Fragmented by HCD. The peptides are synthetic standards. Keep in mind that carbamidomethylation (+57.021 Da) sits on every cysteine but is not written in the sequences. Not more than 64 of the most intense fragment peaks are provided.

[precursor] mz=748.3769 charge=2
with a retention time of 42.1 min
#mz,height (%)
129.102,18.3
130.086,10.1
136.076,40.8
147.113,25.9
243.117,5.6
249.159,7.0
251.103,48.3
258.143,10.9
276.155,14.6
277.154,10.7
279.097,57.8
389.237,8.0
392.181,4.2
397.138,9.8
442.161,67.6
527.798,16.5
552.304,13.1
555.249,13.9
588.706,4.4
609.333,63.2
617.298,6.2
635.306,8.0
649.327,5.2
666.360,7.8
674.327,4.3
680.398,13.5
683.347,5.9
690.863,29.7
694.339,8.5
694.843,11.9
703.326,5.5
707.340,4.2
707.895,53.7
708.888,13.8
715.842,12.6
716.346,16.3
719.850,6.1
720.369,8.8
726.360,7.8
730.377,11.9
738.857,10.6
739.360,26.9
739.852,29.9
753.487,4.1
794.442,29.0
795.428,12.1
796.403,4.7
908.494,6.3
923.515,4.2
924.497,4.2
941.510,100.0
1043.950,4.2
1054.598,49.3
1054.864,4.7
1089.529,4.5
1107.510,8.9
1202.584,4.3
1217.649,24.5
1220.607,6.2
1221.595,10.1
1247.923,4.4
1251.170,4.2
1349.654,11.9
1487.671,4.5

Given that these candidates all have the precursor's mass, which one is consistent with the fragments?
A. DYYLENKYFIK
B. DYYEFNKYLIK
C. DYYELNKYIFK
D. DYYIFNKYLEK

It is D, DYYIFNKYLEK. For the b and y ions, the match counts are 11 for A, 9 for B, 10 for C and 18 for D.

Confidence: very strong
Interpreted peaks:
y1-H2O: 129.102
y1-NH3: 130.086
immonium Y: 136.076
y1: 147.113
internal YI-CO: 249.159
a2: 251.103
y2-H2O: 258.143
y2: 276.155
internal YI: 277.154
b2: 279.097
y3: 389.237
b3: 442.161
y8 2+: 527.798
y4: 552.304
b4: 555.249
y9 2+: 609.333
y5: 680.398
y10 2+: 690.863
y6: 794.442
y7: 941.510
y8: 1054.598
b8: 1107.510
b9-H2O: 1202.584
y9: 1217.649
b9: 1220.607
b10: 1349.654